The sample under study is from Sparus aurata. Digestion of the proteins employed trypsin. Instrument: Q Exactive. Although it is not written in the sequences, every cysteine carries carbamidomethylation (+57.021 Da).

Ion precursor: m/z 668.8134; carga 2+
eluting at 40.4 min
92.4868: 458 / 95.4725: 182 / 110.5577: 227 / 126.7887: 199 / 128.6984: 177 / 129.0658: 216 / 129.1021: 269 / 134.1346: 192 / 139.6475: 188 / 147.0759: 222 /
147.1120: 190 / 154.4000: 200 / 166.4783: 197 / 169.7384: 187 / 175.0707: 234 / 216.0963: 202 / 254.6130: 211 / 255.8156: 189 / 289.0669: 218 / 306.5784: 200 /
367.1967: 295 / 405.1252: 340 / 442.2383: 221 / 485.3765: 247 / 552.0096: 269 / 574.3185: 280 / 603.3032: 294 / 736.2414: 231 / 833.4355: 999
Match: SSDDVSTAADQLK (confidence 0.90)
Modified residues: none
Molecular formula: C53H89N15O25
Monoisotopic mass: 1335.6154 Da
Error: -2.4 ppm
Source protein: Collagen type VI alpha 3 chain (COL6A3, A0A671VCD1)
Protein positions: 1025-1037
Residues whose order the peaks leave open: S6-A8, A9-L12
Labelled peaks:
92.4868: 458 (n/a) / 95.4725: 182 (n/a) / 110.5577: 227 (n/a) / 126.7887: 199 (n/a) / 128.6984: 177 (n/a) / 129.0658: 216 (n/a) / 129.1021: 269 (y1-H2O) / 134.1346: 192 (n/a) / 139.6475: 188 (n/a) / 147.0759: 222 (a2) /
147.1120: 190 (y1) / 154.4000: 200 (n/a) / 166.4783: 197 (n/a) / 169.7384: 187 (n/a) / 175.0707: 234 (b2) / 216.0963: 202 (n/a) / 254.6130: 211 (n/a) / 255.8156: 189 (n/a) / 289.0669: 218 (n/a) / 306.5784: 200 (n/a) /
367.1967: 295 (n/a) / 405.1252: 340 (b4) / 442.2383: 221 (n/a) / 485.3765: 247 (n/a) / 552.0096: 269 (n/a) / 574.3185: 280 (y5) / 603.3032: 294 (n/a) / 736.2414: 231 (n/a) / 833.4355: 999 (y8)